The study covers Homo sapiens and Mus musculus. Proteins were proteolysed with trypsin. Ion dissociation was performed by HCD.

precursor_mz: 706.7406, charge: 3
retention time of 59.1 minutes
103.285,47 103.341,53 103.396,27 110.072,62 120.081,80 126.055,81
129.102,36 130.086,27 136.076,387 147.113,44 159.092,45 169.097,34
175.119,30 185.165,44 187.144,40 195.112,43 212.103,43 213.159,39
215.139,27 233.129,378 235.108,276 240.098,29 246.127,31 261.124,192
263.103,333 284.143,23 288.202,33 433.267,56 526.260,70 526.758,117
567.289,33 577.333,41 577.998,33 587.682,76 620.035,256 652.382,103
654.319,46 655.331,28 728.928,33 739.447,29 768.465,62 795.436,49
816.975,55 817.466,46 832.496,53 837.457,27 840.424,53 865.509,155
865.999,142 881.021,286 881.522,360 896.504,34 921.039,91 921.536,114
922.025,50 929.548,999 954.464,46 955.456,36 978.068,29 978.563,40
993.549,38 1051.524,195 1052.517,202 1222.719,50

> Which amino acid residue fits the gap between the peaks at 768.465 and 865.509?
The separation is 97.044, consistent with proline (P) at residue mass 97.053.

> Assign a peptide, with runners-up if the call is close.
YPPPWVRPFLPPLRPGTK
How sure: firm, 99%

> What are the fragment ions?
ion	m/z
Imm-F	120.08
y1-18	129.10
y1-17	130.09
Imm-Y	136.08
y1	147.11
Imm-W	159.09
int PP	195.11
a2	233.13
b2	261.12
y8^2	433.27
y15^3	587.68
y16^3	620.04
y17^3	652.38
y13^2	739.45
y7	768.47
y14^2	832.50
y8	865.51
y15^2	881.02
y15^2 13C	881.52
y16-17^2	921.04
y16-17^2 13C	921.54
y16^2	929.55
y17^2	978.07
y17^2 13C	978.56
b8	993.55
y11	1222.72